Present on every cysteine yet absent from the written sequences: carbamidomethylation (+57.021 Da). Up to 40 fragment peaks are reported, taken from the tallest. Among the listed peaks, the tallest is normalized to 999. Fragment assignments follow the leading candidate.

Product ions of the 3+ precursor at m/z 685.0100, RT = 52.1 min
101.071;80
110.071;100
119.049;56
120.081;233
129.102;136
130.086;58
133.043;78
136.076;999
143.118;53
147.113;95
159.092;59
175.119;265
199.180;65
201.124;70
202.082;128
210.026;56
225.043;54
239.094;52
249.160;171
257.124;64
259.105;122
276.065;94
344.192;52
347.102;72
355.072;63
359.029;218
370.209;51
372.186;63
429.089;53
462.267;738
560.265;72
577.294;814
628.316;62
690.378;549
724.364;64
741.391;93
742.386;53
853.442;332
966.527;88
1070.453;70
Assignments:
* 175.119 = y1
* 462.267 = y4
* 577.294 = y5
* 690.378 = y6
* 853.442 = y7
* 966.527 = y8
* 202.082 = b2
* 259.105 = b3
* 372.186 = b4
* 741.391 = b7
* 560.265 = y5-NH3
* 724.364 = b7-NH3
* 1070.453 = b10-NH3
* 344.192 = a4
* 201.124 = int(SL)
* 257.124 = int(QQ)
* 276.065 = int(CD)
* 347.102 = int(CDA)
* 370.209 = int(IQQ)
* 101.071 = Q immonium
* 133.043 = C(cam) immonium
* 136.076 = Y immonium
First choice: NSGIQQLCDALYLN[+0.9840]SSLR, probability 0.90
Modified residues: deamidation on N14 | Elemental formula: C86H141N25O31S | Error: +6.6 ppm | Matched intensity: 75% | Backbone bonds with an ion: 10 of 17 | From protein: Leucine-rich repeat-containing protein 34 (LRRC34, Q8IZ02) | Position in protein: 280-297 | Taxon: Homo sapiens | Observed mass: 2052.008 Da | Order taken from the database: N1-S2, Q5-L7, C8-A10, S15-L17

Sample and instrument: organism=Homo sapiens. The sample: material: ejaculated spermatozoa. Digested with trypsin. Fragmentation was done with HCD.